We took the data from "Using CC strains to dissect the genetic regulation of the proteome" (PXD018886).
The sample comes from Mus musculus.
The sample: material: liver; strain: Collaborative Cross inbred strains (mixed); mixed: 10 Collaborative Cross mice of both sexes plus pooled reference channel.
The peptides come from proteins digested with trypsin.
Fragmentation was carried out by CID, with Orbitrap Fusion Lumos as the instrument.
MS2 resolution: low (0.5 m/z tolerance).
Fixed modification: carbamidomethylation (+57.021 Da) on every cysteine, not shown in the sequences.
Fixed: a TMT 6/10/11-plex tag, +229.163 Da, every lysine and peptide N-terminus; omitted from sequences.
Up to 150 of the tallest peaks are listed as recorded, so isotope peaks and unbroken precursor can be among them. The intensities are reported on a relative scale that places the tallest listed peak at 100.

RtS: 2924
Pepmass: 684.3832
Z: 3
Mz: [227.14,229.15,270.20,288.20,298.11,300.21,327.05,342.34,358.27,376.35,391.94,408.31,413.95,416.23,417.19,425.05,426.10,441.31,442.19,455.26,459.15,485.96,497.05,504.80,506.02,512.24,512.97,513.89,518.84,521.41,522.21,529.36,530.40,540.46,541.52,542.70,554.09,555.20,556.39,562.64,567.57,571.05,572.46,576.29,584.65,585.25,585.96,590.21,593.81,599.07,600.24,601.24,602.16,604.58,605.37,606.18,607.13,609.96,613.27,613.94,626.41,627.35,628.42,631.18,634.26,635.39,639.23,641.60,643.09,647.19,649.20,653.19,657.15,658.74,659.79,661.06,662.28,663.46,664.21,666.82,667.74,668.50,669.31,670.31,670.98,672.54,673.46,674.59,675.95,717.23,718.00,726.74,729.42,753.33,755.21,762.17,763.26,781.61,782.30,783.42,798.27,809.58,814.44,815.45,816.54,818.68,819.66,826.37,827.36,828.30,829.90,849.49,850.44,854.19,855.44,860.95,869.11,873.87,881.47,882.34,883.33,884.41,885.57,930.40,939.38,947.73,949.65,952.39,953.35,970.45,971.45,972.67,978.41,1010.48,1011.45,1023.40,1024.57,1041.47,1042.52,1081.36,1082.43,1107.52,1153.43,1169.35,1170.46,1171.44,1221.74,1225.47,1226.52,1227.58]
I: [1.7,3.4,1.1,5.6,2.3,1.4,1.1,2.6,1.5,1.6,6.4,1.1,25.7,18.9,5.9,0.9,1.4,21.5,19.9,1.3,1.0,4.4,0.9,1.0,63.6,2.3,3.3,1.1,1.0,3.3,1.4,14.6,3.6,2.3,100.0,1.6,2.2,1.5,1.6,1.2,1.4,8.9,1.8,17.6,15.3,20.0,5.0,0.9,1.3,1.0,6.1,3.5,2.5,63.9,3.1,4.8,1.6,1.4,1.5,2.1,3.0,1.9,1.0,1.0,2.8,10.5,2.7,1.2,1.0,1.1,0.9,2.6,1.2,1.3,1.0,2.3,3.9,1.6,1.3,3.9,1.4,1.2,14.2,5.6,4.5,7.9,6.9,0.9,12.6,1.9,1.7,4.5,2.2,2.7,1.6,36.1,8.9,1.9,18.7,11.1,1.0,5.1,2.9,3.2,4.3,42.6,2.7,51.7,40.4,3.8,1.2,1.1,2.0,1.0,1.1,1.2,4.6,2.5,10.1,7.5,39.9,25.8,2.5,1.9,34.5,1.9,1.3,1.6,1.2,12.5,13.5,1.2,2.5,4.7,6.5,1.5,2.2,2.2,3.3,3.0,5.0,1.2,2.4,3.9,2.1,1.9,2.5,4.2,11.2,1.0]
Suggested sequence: QPDVIVEASGPEAIQIR
Posterior probability: 99%
Mass error: +0.8 ppm; Explained intensity: 64%; Bonds covered: 13 of 16; Taxon: Mus musculus
Peak identities: [(288.20, "y2"), (413.95, "y7++"), (416.23, "y3"), (417.19, "y3 13C"), (441.31, "b6++"), (506.02, "b7++"), (521.41, "y10++"), (529.36, "y4"), (530.40, "y4 13C"), (541.52, "b8++"), (576.29, "b9-H2O++ or b9-NH3++"), (585.25, "b9++"), (600.24, "y5"), (604.58, "b10-H2O++"), (635.39, "y12++"), (669.31, "b4"), (670.31, "b4 13C"), (729.42, "y6"), (762.17, "b13++"), (782.30, "b5"), (783.42, "b5 13C"), (818.68, "b14++"), (826.37, "y7"), (881.47, "b6"), (883.33, "y8"), (884.41, "y8 13C"), (939.38, "b16++"), (970.45, "y9"), (1010.48, "b7"), (1041.47, "y10")]